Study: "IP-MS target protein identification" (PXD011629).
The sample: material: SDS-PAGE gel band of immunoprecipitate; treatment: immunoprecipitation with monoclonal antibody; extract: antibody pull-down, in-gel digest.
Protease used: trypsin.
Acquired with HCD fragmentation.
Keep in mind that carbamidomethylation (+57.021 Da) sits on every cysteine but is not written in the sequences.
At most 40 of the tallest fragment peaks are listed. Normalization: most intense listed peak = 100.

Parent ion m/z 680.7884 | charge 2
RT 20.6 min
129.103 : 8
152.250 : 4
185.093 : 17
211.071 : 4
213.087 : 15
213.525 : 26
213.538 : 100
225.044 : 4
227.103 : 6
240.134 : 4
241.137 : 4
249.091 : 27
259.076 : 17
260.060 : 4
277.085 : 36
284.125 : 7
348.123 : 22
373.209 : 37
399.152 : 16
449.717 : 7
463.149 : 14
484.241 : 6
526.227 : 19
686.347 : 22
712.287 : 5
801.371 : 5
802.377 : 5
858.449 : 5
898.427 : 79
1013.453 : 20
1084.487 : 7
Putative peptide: M[+15.9949]EADPDGQQPEK
Estimated probability: 99%
Close rivals: none
Mods: oxidation on M1 | Formula: C54H85N15O24S | Calculated monoisotopic mass: 1359.5613 Da | Backbone bonds with an ion: 6 of 11 | Source protein: SWI/SNF complex subunit SMARCC1 (SMARCC1, Q92922) | Residues: 781-792 | Organism: Homo sapiens | Precursor neutral mass: 1359.562 Da
Peaks accounted for:
129.103	y1-18
213.087	b2-64
227.103	PE internal
249.091	a2
259.076	b2-18
277.085	b2
284.125	b3-64
348.123	b3
373.209	y3
399.152	b4-64
449.717	y8^2
463.149	b4
484.241	y4-17
526.227	PDGQQ internal
686.347	y6
801.371	y7
898.427	y8
1013.453	y9
1084.487	y10